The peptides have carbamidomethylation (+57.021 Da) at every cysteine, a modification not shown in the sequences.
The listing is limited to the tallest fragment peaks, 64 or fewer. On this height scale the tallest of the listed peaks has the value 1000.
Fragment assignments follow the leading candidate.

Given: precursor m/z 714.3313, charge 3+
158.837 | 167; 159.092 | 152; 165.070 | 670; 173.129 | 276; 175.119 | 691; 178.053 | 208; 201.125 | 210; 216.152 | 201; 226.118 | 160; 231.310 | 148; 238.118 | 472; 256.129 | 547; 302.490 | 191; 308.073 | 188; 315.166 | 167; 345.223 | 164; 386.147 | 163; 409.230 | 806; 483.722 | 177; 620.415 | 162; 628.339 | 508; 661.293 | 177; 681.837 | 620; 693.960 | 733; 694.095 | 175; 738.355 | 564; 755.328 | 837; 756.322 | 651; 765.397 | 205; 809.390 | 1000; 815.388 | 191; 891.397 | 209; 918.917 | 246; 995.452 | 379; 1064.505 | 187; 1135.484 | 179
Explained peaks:
- 175.119: y1
- 409.230: y3
- 738.355: y6
- 809.390: y7
- 755.328: y12(2+)
- 256.129: b3-H2O
- 386.147: internal-PCQ
- 159.092: immonium W
Call: ATTVTGTPCQEWAAQ[+0.9840]EPHR
Probability correct: 0.85
Mods: deamidation on Q15; Elemental formula: C90H137N27O32S; Calculated monoisotopic mass: 2139.9644 Da; Share of listed intensity explained: 37%; Bond coverage: 5 of 18; Neutral mass: 2139.972 Da; Stretches of unproven order: A1-T7, P8-W12, A14-E16, P17-H18

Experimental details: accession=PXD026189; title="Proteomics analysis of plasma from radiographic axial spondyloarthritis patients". Derived from Homo sapiens. Conditions of this sample: material: depleted plasma; treatment: adalimumab; clinical group: axial spondyloarthritis, non-responder. The sample was digested using trypsin. Acquisition was done on Q Exactive HF.